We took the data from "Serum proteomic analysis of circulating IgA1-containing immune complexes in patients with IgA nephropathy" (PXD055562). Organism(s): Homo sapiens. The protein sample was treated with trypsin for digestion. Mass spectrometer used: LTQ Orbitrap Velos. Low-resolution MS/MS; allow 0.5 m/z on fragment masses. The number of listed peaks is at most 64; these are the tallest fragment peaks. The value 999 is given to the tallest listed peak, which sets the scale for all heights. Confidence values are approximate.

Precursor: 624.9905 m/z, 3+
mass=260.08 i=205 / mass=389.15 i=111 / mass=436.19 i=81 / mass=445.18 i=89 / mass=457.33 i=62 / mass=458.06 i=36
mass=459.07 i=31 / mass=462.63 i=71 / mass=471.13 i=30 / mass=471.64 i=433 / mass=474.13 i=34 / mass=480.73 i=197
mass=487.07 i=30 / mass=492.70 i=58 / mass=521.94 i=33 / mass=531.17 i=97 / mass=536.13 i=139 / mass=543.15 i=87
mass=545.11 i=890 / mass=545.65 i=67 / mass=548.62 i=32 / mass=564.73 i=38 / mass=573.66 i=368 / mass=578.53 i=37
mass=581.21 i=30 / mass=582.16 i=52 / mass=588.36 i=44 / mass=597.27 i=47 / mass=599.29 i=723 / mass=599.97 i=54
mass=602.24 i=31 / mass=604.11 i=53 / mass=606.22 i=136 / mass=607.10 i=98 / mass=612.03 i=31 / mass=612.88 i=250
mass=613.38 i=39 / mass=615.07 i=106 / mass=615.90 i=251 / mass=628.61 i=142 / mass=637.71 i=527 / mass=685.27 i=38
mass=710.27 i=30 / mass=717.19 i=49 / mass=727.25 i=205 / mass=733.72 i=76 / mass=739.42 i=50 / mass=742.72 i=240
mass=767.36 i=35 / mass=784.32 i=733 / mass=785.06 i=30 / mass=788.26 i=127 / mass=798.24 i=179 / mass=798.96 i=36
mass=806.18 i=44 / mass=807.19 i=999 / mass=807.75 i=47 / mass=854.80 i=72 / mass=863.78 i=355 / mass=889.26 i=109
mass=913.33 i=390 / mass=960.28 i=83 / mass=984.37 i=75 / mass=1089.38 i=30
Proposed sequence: IIPGDESSNATLLTNAEK
Match probability: 0.45
Not ruled out: M[+15.9949]KDEQHQKSELLELK selected as M+1, 0.20
More than one peptide fits the precursor and some of the fragments.
Neutral mass: 1871.950 Da
Marked peaks (first sequence):
m/z 445.18: y8++
m/z 480.73: y9++
m/z 492.70: b10++
m/z 543.15: b11++
m/z 545.11: y5-NH3+
m/z 581.21: y11++
m/z 615.90: y12-H2O++
m/z 788.26: y7+
m/z 863.78: b17++
m/z 889.26: y8+
m/z 913.33: b9+
m/z 960.28: y9+
m/z 984.37: b10+